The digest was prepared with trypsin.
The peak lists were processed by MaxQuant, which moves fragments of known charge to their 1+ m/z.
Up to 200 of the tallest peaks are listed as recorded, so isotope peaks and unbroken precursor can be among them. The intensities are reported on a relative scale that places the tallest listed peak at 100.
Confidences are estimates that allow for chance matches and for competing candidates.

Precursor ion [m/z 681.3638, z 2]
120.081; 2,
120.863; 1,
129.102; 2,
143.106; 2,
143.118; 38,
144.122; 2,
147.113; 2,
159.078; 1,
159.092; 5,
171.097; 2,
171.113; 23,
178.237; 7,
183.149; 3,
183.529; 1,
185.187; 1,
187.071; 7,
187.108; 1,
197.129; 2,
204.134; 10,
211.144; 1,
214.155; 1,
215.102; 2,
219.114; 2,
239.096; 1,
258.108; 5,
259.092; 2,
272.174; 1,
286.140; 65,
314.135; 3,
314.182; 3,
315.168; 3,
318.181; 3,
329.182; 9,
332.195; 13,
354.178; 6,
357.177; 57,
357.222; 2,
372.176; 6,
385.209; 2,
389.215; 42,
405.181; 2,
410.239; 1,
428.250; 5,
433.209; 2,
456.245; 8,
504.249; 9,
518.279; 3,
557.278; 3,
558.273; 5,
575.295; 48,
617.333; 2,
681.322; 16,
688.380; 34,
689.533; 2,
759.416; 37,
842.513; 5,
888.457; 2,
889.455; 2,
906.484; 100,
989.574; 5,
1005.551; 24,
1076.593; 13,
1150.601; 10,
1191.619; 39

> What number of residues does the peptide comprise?
Its length is 13 residues.

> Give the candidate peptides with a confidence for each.
  AVDAVFALWGQGK: secure

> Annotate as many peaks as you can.
y1	147.113
y2	204.134
y3	332.195
y4	389.215
y5	575.295
y6	688.380
y7	759.416
y8	906.484
y9	1005.551
y10	1076.593
y11	1191.619
b2	171.113
b3	286.140
b4	357.177
b5	456.245
y1-H2O	129.102
y2-NH3	187.108
y3-H2O	314.182
y3-NH3	315.168
y5-NH3	558.273
y8-NH3	889.455
a2	143.118
a4	329.182
a5	428.250
int DA-CO	159.078
int DA	187.071
int VD	215.102
int FA	219.114
int AVF	318.181
int VDAV	385.209
int DAVF	433.209
int FALW	518.279
Imm-F	120.081
Imm-W	159.092
a2 iso1	144.122

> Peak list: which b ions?
b2, b3, b4 and b5.

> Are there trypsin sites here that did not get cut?
It has none.

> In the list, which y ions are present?
y1, y2, y3, y4, y5, y6, y7, y8, y9, y10 and y11.